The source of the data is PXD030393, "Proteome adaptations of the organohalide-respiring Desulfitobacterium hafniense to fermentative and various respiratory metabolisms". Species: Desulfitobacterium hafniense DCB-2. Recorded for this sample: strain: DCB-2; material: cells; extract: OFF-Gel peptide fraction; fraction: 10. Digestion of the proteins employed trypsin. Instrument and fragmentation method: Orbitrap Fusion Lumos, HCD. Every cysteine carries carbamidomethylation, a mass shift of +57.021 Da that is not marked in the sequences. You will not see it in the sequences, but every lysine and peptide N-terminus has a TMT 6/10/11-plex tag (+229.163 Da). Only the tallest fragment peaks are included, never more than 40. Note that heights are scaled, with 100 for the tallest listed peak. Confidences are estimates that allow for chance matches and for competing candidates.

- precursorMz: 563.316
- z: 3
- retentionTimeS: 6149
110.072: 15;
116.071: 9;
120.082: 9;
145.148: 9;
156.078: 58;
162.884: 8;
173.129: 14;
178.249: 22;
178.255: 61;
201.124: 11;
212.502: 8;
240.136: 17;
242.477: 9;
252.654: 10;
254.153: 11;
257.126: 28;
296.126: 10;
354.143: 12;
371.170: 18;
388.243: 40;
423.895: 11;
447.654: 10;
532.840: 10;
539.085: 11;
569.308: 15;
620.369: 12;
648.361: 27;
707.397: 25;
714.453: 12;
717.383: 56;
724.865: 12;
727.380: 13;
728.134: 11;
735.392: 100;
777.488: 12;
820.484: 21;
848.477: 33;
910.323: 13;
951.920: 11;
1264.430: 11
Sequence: TGPYSILGTVVNTH [99%]
Formula: C73[13C]4H123N18[15N]O23; Theoretical neutral mass: 1686.9144 Da; Explained intensity: 62%; Bonds covered: 9 of 13; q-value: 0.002; Species: Desulfitobacterium hafniense; Measured neutral mass: 1686.926 Da; Residues whose order the peaks leave open: T1-G2, P3-Y4, G8-T9
Peak labels:
m/z 110.072: imm(H)
m/z 156.078: y1+
m/z 173.129: int. SI-CO
m/z 201.124: int. SI
m/z 257.126: y2+
m/z 354.143: y3-NH3+
m/z 371.170: y3+
m/z 388.243: b2+
m/z 569.308: y5+
m/z 620.369: a4+
m/z 648.361: b4+
m/z 707.397: a5+
m/z 717.383: b5-H2O+
m/z 727.380: y7+
m/z 735.392: b5+
m/z 820.484: a6+
m/z 848.477: b6+